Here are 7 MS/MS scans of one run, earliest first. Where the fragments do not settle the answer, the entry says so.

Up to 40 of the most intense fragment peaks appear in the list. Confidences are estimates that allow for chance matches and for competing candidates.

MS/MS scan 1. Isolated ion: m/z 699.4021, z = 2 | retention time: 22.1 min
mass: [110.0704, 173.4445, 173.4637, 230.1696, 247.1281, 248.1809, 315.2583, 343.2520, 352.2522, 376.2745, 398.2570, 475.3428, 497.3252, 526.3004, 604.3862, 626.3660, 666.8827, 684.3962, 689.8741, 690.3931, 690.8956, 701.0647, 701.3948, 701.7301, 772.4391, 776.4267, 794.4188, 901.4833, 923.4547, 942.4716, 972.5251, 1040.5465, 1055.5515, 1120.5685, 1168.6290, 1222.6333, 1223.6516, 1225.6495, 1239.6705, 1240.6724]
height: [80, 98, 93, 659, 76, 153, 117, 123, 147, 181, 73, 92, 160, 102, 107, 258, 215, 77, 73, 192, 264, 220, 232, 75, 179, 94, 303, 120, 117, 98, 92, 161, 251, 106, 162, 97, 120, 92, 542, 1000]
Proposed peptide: (tmt)-ILSNDEVK(tmt), carrying a sodium ion in place of a proton (+21.982 Da) at an undetermined site
Chance of being right: 90%
Interpreted peaks: 230.17 cleaved tag | 315.26 a1+ | 343.25 b1+ | 376.27 y1+ | 475.34 y2+ | 604.39 y3+ | 690.39 parent-H2O++ | 690.90 parent-NH3++ | 794.42 b5+ | 923.45 b6+ | 942.47 y6+ | 1055.55 y7+

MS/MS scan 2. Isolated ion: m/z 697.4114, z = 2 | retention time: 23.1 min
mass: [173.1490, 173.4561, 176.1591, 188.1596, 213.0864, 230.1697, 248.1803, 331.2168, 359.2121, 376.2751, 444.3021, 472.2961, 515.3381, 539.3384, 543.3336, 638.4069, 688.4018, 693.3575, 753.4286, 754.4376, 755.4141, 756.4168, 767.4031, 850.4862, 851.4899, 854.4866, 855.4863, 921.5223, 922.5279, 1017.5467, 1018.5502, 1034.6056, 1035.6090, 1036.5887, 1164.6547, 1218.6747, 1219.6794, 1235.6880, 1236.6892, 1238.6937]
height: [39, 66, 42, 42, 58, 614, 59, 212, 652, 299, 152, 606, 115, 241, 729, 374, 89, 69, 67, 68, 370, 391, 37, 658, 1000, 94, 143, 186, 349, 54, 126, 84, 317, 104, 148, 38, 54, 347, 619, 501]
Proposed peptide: (tmt)-ELAPDVYK(tmt) with an M+1 precursor
Chance of being right: 99%
Molecular formula: C59[13C]8H107N11[15N]2O18 | Cleavages seen: 7 of 7
Interpreted peaks: 213.09 int PD | 230.17 cleaved tag | 331.22 a1+ | 359.21 b1+ | 376.28 y1+ | 444.30 a2+ | 472.30 b2+ | 515.34 a3+ | 539.34 y2+ | 543.33 b3+ | 638.41 y3+ | 688.40 parent-NH3++ | 753.43 y4+ | 754.44 y4+ iso1 | 755.41 b5+ | 756.42 b5+ iso1 | 850.49 y5+ | 851.49 y5+ iso1 | 854.49 b6+ | 855.49 b6+ iso1 | 921.52 y6+ | 922.53 y6+ iso1 | 1017.55 b7+ | 1018.55 b7+ iso1 | 1034.61 y7+ | 1035.61 y7+ iso1

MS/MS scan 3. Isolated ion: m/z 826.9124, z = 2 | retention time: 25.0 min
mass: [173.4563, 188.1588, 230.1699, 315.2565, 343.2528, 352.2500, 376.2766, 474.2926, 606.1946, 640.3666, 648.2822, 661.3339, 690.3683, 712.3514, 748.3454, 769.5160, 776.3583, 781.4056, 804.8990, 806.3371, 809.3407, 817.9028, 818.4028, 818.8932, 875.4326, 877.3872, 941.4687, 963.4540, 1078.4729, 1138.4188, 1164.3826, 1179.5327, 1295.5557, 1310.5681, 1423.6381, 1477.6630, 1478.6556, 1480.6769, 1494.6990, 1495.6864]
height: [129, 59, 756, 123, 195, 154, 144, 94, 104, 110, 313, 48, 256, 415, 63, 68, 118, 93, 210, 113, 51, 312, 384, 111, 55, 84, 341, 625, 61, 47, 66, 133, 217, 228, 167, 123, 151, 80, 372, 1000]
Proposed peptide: (tmt)-LMTDGFNSC(cam)K(tmt) + a sodium ion in place of a proton (+21.982 Da) (site open)
Chance of being right: 90%
Source protein: Glutamate--glyoxylate aminotransferase 1 (GGAT1, Q9LR30)
Interpreted peaks: 230.17 cleaved tag | 315.26 a1+ | 343.25 b1+ | 376.28 y1+ | 474.29 b2+ | 712.35 b4+ | 817.90 parent-H2O++ | 818.40 parent-NH3++ | 941.47 y6+ | 1078.47 y7+ | 1179.53 y8+ | 1310.57 y9+

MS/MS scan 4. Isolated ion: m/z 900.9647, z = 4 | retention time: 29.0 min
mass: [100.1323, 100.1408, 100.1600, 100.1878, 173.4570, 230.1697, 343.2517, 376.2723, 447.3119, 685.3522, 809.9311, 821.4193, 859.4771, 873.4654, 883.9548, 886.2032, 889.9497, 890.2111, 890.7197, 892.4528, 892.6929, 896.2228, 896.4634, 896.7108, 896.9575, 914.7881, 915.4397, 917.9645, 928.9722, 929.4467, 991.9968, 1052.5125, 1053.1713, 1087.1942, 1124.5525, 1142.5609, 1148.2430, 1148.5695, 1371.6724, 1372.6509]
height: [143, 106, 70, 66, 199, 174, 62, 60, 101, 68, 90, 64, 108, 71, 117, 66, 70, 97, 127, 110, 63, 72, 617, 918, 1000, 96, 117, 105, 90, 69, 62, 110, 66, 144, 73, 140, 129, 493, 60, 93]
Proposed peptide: (tmt)-ITGK(tmt)PESEIESDTDRDNFLNPWEAK(tmt) and a sodium ion in place of a proton (+21.982 Da), position not fixed by the fragments
Chance of being right: 40%
Alternative assignments: another sequence or form (60%)
Interpreted peaks: 230.17 cleaved tag | 343.25 b1+ | 376.27 y1+ | 447.31 y2+ | 809.93 y11++ | 859.48 y5+ | 883.95 b12++ | 896.46 parent-H2O++++ | 896.71 parent-NH3++++ | 896.96 parent-NH3++++ iso1 | 914.79 b20+++ | 917.96 y13++ | 992.00 b14++ | 1053.17 y23+++ | 1371.67 b20++

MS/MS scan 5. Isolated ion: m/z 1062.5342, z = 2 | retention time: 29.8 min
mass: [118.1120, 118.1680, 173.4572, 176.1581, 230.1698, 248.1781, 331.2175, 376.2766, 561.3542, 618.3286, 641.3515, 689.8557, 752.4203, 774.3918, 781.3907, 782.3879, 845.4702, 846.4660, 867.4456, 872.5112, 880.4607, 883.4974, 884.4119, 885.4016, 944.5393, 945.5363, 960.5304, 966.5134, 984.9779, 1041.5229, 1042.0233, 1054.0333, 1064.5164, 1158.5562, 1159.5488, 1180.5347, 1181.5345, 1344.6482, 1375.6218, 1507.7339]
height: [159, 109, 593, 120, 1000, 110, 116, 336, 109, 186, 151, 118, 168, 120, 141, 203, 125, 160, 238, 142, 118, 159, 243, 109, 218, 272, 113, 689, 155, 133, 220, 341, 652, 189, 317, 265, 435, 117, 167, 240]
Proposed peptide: (tmt)-TSAEYVYDVPEGWK(tmt) with a sodium ion in place of a proton (+21.982 Da) (unlocalised)
Chance of being right: 90%
Interpreted peaks: 230.17 cleaved tag | 331.22 b1+ | 376.28 y1+ | 618.33 b4+ | 781.39 b5+ | 867.45 y5+ | 880.46 b6+ | 966.51 y6+ | 1054.03 parent-NH3++ | 1064.52 y7-NH3+ | 1158.56 b8+

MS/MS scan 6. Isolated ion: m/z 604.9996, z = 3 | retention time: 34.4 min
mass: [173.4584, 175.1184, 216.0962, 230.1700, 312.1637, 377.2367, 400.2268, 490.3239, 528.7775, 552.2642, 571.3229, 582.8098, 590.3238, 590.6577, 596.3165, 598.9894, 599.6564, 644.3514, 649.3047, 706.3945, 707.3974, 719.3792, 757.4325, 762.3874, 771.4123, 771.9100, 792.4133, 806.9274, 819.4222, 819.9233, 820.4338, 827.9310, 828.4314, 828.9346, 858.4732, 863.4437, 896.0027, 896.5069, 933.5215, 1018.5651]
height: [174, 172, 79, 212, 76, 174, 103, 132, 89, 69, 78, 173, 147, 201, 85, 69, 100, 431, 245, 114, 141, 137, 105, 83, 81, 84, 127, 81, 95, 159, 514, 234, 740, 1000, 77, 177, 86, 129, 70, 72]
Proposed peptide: unidentified

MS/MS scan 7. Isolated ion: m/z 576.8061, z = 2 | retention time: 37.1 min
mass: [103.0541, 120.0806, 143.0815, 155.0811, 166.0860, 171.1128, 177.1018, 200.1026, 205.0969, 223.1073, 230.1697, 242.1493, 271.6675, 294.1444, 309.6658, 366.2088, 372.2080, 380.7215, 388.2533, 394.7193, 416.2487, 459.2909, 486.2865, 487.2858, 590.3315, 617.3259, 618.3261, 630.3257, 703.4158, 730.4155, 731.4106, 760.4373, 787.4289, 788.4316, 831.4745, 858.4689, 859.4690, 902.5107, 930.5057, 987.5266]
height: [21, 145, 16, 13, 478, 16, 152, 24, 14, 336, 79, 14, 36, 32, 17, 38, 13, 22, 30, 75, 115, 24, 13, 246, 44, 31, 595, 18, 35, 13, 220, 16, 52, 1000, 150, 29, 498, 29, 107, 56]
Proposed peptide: (tmt)-WAMLGAAGF
Chance of being right: 99%
Molecular formula: C52[13C]4H82N11[15N]O12S | Mass error: -2.1 ppm | Cleavages seen: 8 of 8
Interpreted peaks: 120.08 Imm-F | 143.08 int AA | 166.09 y1+ | 171.11 int LG | 200.10 int GAA | 205.10 y2-H2O+ | 223.11 y2+ | 230.17 cleaved tag | 242.15 int LGA | 294.14 y3+ | 388.25 a1+ | 416.25 b1+ | 459.29 a2+ | 487.29 b2+ | 590.33 a3+ | 618.33 b3+ | 703.42 a4+ | 731.41 b4+ | 760.44 a5+ | 788.43 b5+ | 831.47 a6+ | 859.47 b6+ | 902.51 a7+ | 930.51 b7+ | 987.53 b8+

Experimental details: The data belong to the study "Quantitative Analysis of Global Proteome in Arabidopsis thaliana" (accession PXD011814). The biological material was derived from Arabidopsis thaliana. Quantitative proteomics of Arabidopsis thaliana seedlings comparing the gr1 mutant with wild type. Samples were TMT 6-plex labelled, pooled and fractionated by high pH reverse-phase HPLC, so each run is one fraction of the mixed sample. Experimental condition: material: seedling. Digestion was done with trypsin. Fragmentation was carried out by HCD, with Q Exactive as the instrument.